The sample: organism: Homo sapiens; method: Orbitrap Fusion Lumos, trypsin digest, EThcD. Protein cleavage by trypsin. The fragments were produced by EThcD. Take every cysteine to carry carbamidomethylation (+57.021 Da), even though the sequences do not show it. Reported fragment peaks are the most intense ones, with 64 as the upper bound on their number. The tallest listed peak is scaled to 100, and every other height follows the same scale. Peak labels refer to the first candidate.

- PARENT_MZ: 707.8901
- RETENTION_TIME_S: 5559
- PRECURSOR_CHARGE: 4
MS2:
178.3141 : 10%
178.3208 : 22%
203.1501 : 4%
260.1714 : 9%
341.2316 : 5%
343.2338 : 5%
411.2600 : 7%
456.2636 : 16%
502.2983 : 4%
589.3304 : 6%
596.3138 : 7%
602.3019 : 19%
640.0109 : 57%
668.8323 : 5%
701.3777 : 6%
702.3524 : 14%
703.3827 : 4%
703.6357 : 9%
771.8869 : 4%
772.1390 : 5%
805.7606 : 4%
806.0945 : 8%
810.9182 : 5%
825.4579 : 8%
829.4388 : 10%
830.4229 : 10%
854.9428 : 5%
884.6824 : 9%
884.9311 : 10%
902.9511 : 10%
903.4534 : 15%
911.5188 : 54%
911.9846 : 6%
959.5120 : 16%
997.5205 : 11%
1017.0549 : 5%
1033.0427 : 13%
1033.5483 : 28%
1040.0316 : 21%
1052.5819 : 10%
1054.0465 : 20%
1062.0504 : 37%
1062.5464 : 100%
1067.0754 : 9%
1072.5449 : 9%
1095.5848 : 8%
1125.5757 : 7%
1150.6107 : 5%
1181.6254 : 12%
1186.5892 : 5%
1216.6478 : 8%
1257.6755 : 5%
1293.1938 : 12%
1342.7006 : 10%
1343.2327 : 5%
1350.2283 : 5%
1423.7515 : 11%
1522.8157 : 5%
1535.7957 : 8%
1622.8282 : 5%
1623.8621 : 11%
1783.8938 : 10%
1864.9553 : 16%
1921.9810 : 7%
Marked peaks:
y3	343.23
y9	911.52
y9 2+	456.26
y20 3+	703.38
z22 2+	1150.61
z24 2+	1257.68
z25 2+	1293.19
b18 2+	959.51
b18 3+	640.01
b23 3+	805.76
b24 3+	829.44
c8	825.46
c10	1125.58
c16 2+	854.94
c20 2+	1067.08
c21 2+	1095.58
c23 2+	1216.65
c26 2+	1350.23
parent-NH3 4+	703.64
b23 3+ iso1	806.09
Rank 1: QVATLHASHYTPVNATLIPTGELAPVK
Assignment confidence: firm
Modified residues: none
Elemental formula: C128H206N34O38
Precursor mass error: +2.8 ppm
Share of listed intensity explained: 32%
Bonds covered: 13 of 26
Order not shown by the fragments: Q1-V2, T4-L5, H6-A7, H9-Y10, T11-T16, P19-T20, E22-L23, P25-V26